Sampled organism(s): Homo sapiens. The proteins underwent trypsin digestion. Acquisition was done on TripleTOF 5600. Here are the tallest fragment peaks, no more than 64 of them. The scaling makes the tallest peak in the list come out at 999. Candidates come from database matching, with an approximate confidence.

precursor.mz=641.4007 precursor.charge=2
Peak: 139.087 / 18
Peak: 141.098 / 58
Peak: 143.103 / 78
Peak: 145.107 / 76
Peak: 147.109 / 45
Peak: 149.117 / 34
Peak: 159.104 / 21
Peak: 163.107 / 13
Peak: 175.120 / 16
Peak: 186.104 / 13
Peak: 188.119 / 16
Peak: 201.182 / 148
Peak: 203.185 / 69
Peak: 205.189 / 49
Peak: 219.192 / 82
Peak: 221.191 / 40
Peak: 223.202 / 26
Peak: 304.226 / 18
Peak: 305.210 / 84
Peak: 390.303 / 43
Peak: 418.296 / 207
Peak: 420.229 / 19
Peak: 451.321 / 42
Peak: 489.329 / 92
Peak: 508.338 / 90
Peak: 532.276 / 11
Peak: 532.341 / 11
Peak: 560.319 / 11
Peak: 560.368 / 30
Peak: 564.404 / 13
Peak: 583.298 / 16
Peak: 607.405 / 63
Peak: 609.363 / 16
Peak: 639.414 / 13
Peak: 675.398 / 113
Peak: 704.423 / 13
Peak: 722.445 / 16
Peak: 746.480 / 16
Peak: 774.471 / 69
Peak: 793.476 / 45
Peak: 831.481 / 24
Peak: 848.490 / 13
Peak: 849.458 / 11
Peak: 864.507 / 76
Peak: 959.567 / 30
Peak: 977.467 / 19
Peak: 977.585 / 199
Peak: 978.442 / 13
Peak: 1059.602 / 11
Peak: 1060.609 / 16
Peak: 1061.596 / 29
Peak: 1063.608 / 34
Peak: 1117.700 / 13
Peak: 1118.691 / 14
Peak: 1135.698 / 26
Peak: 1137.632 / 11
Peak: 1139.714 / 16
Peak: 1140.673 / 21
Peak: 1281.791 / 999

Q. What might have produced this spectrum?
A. (+304.21)-LAADVGK(+304.21)
Reliability: 0.99
Also possible: none close

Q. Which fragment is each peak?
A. 305.210 = intact tag, 390.303 = a1, 418.296 = b1, 451.321 = y1, 489.329 = b2, 508.338 = y2, 560.368 = b3, 607.405 = y3, 675.398 = b4, 704.423 = y4-H2O, 722.445 = y4, 774.471 = b5, 793.476 = y5, 831.481 = b6, 864.507 = y6, 1281.791 = p

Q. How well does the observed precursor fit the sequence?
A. Calculated m/z: 641.4030; error: -3.5 ppm.

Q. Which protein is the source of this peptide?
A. ADP/ATP translocase 1 (SLC25A4, P12235), residues 141 to 147; the same sequence is also encoded elsewhere (other genes: 2).

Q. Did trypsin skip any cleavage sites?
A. Count: 0.

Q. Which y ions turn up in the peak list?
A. y1, y2, y3, y4, y5 and y6.